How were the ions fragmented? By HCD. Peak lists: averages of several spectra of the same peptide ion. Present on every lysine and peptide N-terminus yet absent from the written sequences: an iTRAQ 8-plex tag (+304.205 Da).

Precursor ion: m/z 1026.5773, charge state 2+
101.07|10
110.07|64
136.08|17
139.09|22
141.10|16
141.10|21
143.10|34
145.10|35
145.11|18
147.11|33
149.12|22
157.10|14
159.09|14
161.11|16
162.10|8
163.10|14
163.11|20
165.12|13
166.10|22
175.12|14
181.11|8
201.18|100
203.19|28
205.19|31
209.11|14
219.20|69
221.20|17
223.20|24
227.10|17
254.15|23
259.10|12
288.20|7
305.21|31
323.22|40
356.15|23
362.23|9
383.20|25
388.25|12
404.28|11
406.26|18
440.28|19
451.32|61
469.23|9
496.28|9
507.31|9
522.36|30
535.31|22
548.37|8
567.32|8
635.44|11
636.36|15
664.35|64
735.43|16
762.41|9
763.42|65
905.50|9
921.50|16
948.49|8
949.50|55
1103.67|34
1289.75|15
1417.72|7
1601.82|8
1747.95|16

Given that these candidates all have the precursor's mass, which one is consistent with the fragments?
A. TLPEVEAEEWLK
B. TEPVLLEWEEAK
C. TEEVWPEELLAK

C (TEEVWPEELLAK). Matched b and y ions: 3 for A, 5 for B and 12 for C.

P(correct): 0.99
Explained peaks: 159.09 [imm(W)], 305.21 [intact tag], 356.15 [internal PEE], 406.26 [b1], 451.32 [y1], 469.23 [internal PEEL], 507.31 [a2], 522.36 [y2], 535.31 [b2], 635.44 [y3], 636.36 [a3], 664.35 [b3], 735.43 [a4], 763.42 [b4], 921.50 [a5], 949.50 [b5], 1103.67 [y7], 1289.75 [y8], 1417.72 [b9], 1601.82 [b11]